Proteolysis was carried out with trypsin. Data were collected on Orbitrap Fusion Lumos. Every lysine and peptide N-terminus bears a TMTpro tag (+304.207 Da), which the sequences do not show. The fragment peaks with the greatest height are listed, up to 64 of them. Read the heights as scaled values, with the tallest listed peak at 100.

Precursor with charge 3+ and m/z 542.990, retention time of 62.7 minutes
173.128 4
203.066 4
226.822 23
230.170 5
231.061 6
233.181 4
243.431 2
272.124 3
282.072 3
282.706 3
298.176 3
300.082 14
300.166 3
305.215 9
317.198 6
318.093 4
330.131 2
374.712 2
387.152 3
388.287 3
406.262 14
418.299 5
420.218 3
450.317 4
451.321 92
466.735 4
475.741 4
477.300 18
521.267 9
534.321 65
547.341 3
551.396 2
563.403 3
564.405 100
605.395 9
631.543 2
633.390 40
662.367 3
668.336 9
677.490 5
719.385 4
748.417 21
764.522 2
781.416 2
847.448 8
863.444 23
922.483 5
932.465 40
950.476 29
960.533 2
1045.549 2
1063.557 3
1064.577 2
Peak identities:
- 451.32: y1 +K
- 564.41: y2 +L
- 282.71: y2²⁺
- 677.49: y3 +I
- 764.52: y4 +S
- 406.26: b1 +T
- 477.30: b2 +A
- 534.32: b3 +G
- 633.39: b4 +V
- 748.42: b5 +D
- 863.44: b6 +D
- 950.48: b7 +S
- 1063.56: b8 +I
- 932.47: b7-H2O
- 1045.55: b8-H2O
- 605.40: a4
- 922.48: a7
- 203.07: internal DS
- 231.06: internal DD
- 272.12: internal GVD
- 300.08: internal DDS-H2O
- 318.09: internal DDS
- 330.13: internal VDD
- 387.15: internal GVDD
- 305.22: cleaved tag
Putative peptide: TAGVDDSILK (very high)
Mods: only the fixed ones
Chemical formula: C59[13C]14H125N13[15N]4O23
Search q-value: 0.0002
Stretches of unproven order: none